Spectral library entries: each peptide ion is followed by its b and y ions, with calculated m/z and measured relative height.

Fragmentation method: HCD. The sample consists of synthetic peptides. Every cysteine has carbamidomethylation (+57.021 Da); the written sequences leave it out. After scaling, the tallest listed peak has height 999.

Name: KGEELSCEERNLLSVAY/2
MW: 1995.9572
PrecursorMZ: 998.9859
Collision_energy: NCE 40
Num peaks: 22
182.081 999 y1
186.124 294 b2
253.118 627 y2
315.166 529 b3
444.209 392 b4
557.293 353 b5
609.775 274 b10(2+)
666.796 921 b11(2+)
723.338 510 b12(2+)
779.880 274 b13(2+)
804.356 118 b7
823.396 255 b14(2+)
906.428 59 y15(2+)
933.398 118 b8
935.531 216 y8
1062.441 98 b9
1064.573 235 y9
1193.616 98 y10
1218.542 59 b10
1332.585 59 b11
1353.647 98 y11
1440.679 157 y12

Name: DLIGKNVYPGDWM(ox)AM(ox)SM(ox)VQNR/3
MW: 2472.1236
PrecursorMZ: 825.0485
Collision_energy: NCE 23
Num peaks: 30
175.119 65 y1
229.118 82 b2
289.162 147 y2
342.202 49 b3
417.220 197 y3
449.199 49 y7(2+)
484.718 98 y8(2+)
516.289 115 y4
558.236 98 y9(2+)
641.362 33 b6
651.275 147 y10(2+)
663.324 65 y5
679.841 49 b12(2+)
740.430 229 b7
750.356 229 y6
753.358 98 b13(2+)
785.826 999 y13(2+)
788.877 49 b14(2+)
862.395 82 b15(2+)
867.358 213 y14(2+)
897.392 164 y7
903.493 770 b8
968.429 279 y8
1028.963 49 b18(2+)
1066.472 98 y18(2+)
1115.464 82 y9
1123.014 33 y19(2+)
1172.595 115 b11
1358.674 33 b12
1505.709 33 b13

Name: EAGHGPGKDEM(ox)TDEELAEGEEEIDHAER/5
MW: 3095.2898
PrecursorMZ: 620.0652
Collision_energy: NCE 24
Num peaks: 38
175.119 30 y1
201.087 90 b2
304.162 20 y2
314.146 20 y5(2+)
370.688 50 y6(2+)
375.199 40 y3
395.167 30 b4
395.511 10 y10(3+)
435.209 50 y7(2+)
438.525 10 y11(3+)
452.189 20 b5
462.204 80 y12(3+)
499.731 140 y8(2+)
499.899 40 y13(3+)
512.258 70 y4
533.879 40 b15(3+)
564.252 90 y9(2+)
571.574 20 b16(3+)
592.763 999 y10(2+)
595.253 10 b17(3+)
613.759 10 b12(2+)
627.284 110 y5
657.284 749 y11(2+)
671.272 70 b13(2+)
692.802 729 y12(2+)
700.288 10 b20(3+)
735.794 150 b14(2+)
740.369 60 y6
749.344 90 y13(2+)
786.317 30 b22(3+)
800.315 889 b15(2+)
813.866 30 y14(2+)
856.857 320 b16(2+)
869.411 40 y7
892.376 100 b17(2+)
956.897 10 b18(2+)
998.454 30 y8
1184.518 20 y10

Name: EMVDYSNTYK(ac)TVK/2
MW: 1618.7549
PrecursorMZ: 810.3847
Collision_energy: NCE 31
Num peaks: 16
147.113 120 y1
246.181 80 y2
261.090 799 b2
347.229 250 y3
360.159 60 b3
475.186 80 b4
517.334 340 y4
573.295 20 y9(2+)
638.249 20 b5
680.398 250 y5
781.445 240 y6
895.488 400 y7
982.520 999 y8
1145.584 480 y9
1260.611 809 y10
1359.679 280 y11

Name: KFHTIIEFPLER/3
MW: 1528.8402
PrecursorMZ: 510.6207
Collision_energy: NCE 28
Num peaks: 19
175.119 50 y1
257.653 440 y4(2+)
304.162 30 y2
314.184 110 b5(2+)
331.187 150 y5(2+)
370.726 160 b6(2+)
413.230 40 b3
417.246 100 y3
435.248 310 b7(2+)
452.250 40 y7(2+)
508.782 240 b8(2+)
514.298 999 y4
627.361 160 b5
661.367 290 y5
740.445 50 b6
790.409 240 y6
869.488 140 b7
903.493 100 y7
1016.578 50 y8

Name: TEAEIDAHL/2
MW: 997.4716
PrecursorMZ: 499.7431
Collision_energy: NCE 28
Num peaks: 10
231.098 699 b2
269.161 240 y2
302.135 120 b3
340.198 140 y3
431.177 50 b4
455.225 170 y4
568.309 240 y5
697.352 230 y6
768.389 999 y7
897.431 60 y8

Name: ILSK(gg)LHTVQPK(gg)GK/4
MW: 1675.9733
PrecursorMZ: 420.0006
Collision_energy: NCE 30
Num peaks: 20
147.113 100 y1
204.134 350 y2
227.175 250 b2
272.166 220 y4(2+)
446.272 310 y3
454.272 30 b7(2+)
503.806 20 b8(2+)
504.783 80 y8(2+)
521.970 30 y12(3+)
543.325 999 y4
561.325 90 y9(2+)
567.835 20 b9(2+)
671.383 60 y5
682.394 110 y10(2+)
725.910 230 y11(2+)
770.452 40 y6
782.452 20 y12(2+)
871.500 60 y7
1008.559 50 y8
1134.663 20 b9

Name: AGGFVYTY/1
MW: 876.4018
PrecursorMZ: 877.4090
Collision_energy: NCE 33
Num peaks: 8
182.081 70 y1
186.087 140 b3
283.129 320 y2
333.156 999 b4
432.224 420 b5
446.192 90 y3
595.287 70 b6
696.335 30 b7

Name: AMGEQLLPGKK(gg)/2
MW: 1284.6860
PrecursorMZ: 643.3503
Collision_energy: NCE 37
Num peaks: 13
203.085 80 b2
260.106 70 b3
261.156 10 y1
389.149 30 b4
389.251 120 y2
446.272 120 y3
517.208 20 b5
543.325 999 y4
630.292 20 b6
656.409 160 y5
769.493 60 y6
897.552 20 y7
1083.616 40 y9

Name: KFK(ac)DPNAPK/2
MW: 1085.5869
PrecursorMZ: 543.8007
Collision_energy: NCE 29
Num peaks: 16
147.113 80 y1
244.166 649 y2
276.171 60 b2
315.203 100 y3
386.703 30 b6(2+)
422.222 40 b7(2+)
429.246 50 y4
446.276 70 b3
479.753 70 y8(2+)
526.298 999 y5
561.303 689 b4
641.325 120 y6
772.399 90 b6
811.431 240 y7
843.436 370 b7
958.499 390 y8

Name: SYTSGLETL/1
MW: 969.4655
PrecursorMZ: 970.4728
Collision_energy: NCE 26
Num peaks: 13
132.102 64 y1
233.150 243 y2
251.103 166 b2
352.150 218 b3
362.192 205 y3
439.182 64 b4
475.276 90 y4
496.204 397 b5
532.298 128 y5
609.288 960 b6
619.330 333 y6
738.330 999 b7
839.378 730 b8

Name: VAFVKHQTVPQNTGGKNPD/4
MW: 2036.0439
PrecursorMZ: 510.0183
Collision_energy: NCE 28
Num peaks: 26
134.045 709 y1
171.113 516 b2
231.098 580 y2
294.143 32 y6(2+)
318.181 97 b3
344.667 129 y7(2+)
345.140 193 y3
405.735 32 b7(2+)
412.568 64 b11(3+)
456.259 129 b8(2+)
473.235 97 y4
484.265 97 b13(3+)
514.244 64 y10(2+)
530.257 226 y5
554.319 129 b10(2+)
564.978 258 b16(3+)
587.278 999 y6
602.992 64 b17(3+)
618.348 548 b11(2+)
635.343 161 b18(3+)
646.666 612 y18(3+)
675.370 290 b12(2+)
688.326 161 y7
802.369 97 y8
846.963 32 b16(2+)
911.510 129 b8

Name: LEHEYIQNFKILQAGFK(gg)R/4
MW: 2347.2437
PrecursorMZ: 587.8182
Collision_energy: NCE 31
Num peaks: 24
175.119 200 y1
243.134 130 b2
282.666 130 y3(2+)
311.177 120 y4(2+)
380.193 120 b3
417.257 340 y2
509.235 180 b4
564.325 490 y3
621.347 959 y4
651.828 130 b10(2+)
661.391 80 y10(2+)
672.299 470 b5
692.384 999 y5
708.370 619 b11(2+)
718.412 330 y11(2+)
745.727 130 y17(3+)
764.912 310 b12(2+)
782.441 190 y12(2+)
785.383 300 b6
820.442 240 y6
828.941 120 b13(2+)
913.441 130 b7
933.526 160 y7
1174.553 120 b9

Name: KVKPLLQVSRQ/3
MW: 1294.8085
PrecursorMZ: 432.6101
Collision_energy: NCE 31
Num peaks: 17
147.076 40 y1
228.171 150 b2
245.143 40 y4(2+)
283.705 40 b5(2+)
303.178 60 y2
340.247 100 b6(2+)
356.266 60 b3
390.210 599 y3
470.782 230 y8(2+)
489.278 999 y4
534.830 230 y9(2+)
566.402 130 b5
584.364 50 y10(2+)
617.337 929 y5
730.421 170 y6
807.545 40 b7
940.557 190 y8